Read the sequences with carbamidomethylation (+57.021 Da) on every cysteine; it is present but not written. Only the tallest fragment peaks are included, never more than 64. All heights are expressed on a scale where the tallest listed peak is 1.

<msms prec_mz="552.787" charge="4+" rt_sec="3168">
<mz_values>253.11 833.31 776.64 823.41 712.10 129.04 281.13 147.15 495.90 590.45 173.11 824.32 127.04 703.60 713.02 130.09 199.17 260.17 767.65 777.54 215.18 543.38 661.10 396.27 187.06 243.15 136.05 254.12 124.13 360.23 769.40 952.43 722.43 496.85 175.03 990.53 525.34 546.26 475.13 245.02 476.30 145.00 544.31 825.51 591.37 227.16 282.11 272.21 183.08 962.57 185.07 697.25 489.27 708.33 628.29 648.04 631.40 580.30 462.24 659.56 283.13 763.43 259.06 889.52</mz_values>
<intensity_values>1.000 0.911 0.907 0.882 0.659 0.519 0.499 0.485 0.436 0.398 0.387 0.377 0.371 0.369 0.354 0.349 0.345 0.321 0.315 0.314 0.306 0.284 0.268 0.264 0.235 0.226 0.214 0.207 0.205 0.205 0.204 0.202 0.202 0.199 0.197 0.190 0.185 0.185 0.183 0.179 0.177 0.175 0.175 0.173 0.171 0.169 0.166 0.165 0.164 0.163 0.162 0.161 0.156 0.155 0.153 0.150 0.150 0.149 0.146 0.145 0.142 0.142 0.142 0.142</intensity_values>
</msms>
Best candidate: GDEEIIETGRYEILTEGRK
Confidence in the match: 99%
Other possibilities: -
PTMs: none
Formula: C94H154N26O35
Intensity explained: 29%
Protein match: Titin (TTN, Q8WZ42)
Protein positions: 13425-13443
Neutral mass: 2207.119 Da
Matched peaks: 147.15 is y1, 360.23 is y3, 489.27 is y4, 590.45 is y5, 703.60 is y6, 712.10 is y12^2, 475.13 is y12^3, 776.64 is y13^2, 833.31 is y14^2, 889.52 is y15^2, 173.11 is b2, 697.25 is b12^2, 136.05 is Imm-Y, 591.37 is y5 iso1

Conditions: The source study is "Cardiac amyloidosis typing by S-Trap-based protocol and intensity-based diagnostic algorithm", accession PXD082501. Derived from Homo sapiens. Sample details: material: endomyocardial biopsy, amyloid-rich microdissected area; clinical group: cardiac amyloidosis; extract: S-Trap tryptic digest. Proteins were cut into peptides with trypsin. Fragmentation was carried out by HCD, with Orbitrap Fusion as the instrument. Fragment tolerance: 0.5 m/z.